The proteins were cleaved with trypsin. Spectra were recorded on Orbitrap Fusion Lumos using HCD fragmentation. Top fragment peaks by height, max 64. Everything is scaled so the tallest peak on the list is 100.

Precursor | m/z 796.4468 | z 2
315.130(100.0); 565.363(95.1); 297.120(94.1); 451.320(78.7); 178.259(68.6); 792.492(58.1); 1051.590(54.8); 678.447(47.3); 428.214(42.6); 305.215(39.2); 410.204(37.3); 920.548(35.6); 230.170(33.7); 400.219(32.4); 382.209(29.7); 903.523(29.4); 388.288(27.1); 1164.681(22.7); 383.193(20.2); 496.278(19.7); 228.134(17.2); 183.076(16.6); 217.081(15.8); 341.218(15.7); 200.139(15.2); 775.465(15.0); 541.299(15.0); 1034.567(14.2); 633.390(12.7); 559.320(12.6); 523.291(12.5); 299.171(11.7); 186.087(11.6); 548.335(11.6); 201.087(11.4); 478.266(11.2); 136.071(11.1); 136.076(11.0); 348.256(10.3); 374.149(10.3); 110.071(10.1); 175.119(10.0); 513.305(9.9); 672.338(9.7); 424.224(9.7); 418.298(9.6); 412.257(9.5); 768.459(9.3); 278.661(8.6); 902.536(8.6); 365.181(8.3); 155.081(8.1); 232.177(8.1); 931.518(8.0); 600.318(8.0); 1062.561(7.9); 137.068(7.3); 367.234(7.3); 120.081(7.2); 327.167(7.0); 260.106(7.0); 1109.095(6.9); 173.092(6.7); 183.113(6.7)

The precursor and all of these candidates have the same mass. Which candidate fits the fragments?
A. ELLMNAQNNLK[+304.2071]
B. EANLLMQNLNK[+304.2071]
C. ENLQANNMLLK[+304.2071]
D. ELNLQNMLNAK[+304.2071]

B; EANLLMQNLNK[+304.2071].

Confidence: very strong
Peak annotations: 315.130 b3, 565.363 y2, 297.120 b3-H2O, 451.320 y1, 792.492 y4, 1051.590 y6, 678.447 y3, 428.214 b4, 305.215 intact tag, 410.204 b4-H2O, 920.548 y5, 400.219 a4, 903.523 y5-NH3, 1164.681 y7, 228.134 internal-NL, 183.076 b2-H2O, 341.218 internal-NLL, 200.139 internal-NL-CO, 775.465 y4-NH3, 541.299 b5, 1034.567 y6-NH3, 523.291 b5-H2O, 299.171 internal-ANL, 186.087 internal-AN, 548.335 y2-NH3, 201.087 b2, 374.149 internal-MQN, 513.305 a5, 672.338 b6, 412.257 internal-ANLL, 260.106 internal-MQ, 173.092 a2